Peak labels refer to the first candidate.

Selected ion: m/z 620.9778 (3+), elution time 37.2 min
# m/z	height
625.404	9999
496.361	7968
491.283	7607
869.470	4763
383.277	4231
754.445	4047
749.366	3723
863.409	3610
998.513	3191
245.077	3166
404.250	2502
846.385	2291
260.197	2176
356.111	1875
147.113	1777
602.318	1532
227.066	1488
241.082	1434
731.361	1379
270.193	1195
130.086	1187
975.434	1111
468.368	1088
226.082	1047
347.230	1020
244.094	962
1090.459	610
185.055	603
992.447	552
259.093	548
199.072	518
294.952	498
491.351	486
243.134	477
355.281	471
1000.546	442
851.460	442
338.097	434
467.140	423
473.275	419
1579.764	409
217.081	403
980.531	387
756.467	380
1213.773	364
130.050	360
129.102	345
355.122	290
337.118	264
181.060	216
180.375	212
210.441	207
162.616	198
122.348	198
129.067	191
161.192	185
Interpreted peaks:
  147.113 y1 +K
  260.197 y2 +I
  347.230 y3 +S
  404.250 y4 +G
  491.283 y5 +S
  749.366 y7 +EE
  863.409 y8 +N
  992.447 y9 +E
  270.193 b2 +RL
  383.277 b3 +L
  496.361 b4 +L
  625.404 b5 +E
  754.445 b6 +E
  869.470 b7 +D
  998.513 b8 +E
  129.102 y1-H2O
  130.086 y1-NH3
  473.275 y5-H2O
  602.318 y6-H2O
  731.361 y7-H2O
  846.385 y8-NH3
  975.434 y9-NH3
  1090.459 y10-NH3
  851.460 b7-H2O
  355.281 a3
  468.368 a4
  199.072 int ES-H2O
  217.081 int ES
  226.082 int EN-H2O
  227.066 int ED-H2O
  241.082 int EE-H2O
  243.134 int LE
  244.094 int EN
  245.077 int ED
  259.093 int EE
Potential peptides: {"RLLLEEDENEESGSIK": "almost certain"}
Formula: C77H129N21O32
Theoretical neutral mass: 1859.9113 Da
Source protein: DnaJ homolog subfamily C member 13 (DNAJC13, O75165)
Species: Homo sapiens
Neutral mass: 1859.912 Da
Residues the ladder does not order: R1-L2

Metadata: The sample comes from Homo sapiens. Acquired with HCD fragmentation.